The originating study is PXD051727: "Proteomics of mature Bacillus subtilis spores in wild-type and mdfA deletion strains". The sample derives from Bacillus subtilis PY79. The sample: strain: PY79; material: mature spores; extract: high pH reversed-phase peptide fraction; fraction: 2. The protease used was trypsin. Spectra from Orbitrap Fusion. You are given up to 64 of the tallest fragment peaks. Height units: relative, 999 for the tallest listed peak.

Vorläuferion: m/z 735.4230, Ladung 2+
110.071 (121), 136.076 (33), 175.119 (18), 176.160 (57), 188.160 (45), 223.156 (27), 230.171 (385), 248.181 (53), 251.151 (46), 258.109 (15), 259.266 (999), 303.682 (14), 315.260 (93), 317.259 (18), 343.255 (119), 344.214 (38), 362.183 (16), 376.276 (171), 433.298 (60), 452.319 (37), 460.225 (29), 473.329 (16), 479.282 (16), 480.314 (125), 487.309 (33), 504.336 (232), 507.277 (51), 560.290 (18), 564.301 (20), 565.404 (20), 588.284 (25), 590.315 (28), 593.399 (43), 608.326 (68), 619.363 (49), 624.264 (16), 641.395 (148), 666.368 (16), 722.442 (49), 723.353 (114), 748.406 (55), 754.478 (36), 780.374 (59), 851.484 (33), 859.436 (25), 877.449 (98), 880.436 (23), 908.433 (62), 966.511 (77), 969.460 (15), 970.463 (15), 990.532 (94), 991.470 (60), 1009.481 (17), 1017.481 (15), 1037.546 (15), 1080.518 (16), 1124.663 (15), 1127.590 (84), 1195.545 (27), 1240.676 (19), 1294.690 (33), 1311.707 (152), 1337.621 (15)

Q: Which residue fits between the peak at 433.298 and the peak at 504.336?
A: It works out to 71.038, which fits alanine (A) (residue mass 71.037).

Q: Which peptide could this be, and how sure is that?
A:
#1 [+229.1629]-LHLEEDAGK[+229.1629] - 99%

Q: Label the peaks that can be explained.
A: 110.071: imm. H | 230.171: tag ion | 315.260: a1 | 343.255: b1 | 376.276: y1 | 433.298: y2 | 452.319: a2 | 480.314: b2 | 487.309: y3-17 | 504.336: y3 | 564.301: y8^2 | 565.404: a3 | 593.399: b3 | 619.363: y4 | 722.442: b4 | 748.406: y5 | 851.484: b5 | 859.436: y6-18 | 877.449: y6 | 966.511: b6 | 990.532: y7 | 1037.546: b7 | 1127.590: y8

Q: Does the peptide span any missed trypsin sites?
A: Count: 0.